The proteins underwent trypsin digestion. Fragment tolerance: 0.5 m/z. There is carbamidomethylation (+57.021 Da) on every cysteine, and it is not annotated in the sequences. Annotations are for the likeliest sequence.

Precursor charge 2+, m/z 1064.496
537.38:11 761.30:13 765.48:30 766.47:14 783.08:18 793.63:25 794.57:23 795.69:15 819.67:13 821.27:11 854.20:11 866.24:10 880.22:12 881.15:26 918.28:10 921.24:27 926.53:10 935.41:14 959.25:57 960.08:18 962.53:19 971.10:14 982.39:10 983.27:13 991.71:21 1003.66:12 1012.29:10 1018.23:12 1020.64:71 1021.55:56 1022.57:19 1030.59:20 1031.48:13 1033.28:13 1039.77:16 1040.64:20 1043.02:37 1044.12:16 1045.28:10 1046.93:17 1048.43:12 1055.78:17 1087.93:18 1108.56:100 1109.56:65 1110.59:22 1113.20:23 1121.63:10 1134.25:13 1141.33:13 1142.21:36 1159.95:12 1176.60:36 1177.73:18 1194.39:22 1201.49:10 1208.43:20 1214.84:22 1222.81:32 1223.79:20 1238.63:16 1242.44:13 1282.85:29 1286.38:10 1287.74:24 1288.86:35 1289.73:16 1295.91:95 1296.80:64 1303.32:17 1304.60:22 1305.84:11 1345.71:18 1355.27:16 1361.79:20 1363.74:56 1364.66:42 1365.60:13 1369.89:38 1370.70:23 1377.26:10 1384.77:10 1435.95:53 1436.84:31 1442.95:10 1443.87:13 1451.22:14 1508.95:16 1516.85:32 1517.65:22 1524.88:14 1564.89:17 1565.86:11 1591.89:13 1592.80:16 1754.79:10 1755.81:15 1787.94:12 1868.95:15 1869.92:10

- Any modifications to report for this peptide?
  None.

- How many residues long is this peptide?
  18 residues.

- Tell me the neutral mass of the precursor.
  First m/z − 1.00728, then × 2: 2126.977 Da.

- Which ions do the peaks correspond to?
  y4+ 537.38
y6+ 765.48
y9+ 1020.64
y10+ 1176.60
y12+ 1435.95
y13+ 1564.89
y13++ 783.08
y15++ 921.24
b9+ 1108.56
b12+ 1363.74
b14+ 1591.89
b15+ 1754.79
b16+ 1868.95
y11-NH3+ 1287.74
b8-NH3+ 935.41
b12-H2O+ 1345.71
precursor-H2O++ 1055.78
y6+ isotope 766.47
y9+ isotope 1021.55
b9+ isotope 1109.56
y10+ isotope 1177.73
b12+ isotope 1364.66
y12+ isotope 1436.84
y13+ isotope 1565.86
b16+ isotope 1869.92

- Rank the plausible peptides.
  GMVFEEMQRPGTPMYNIK
Match probability: 0.99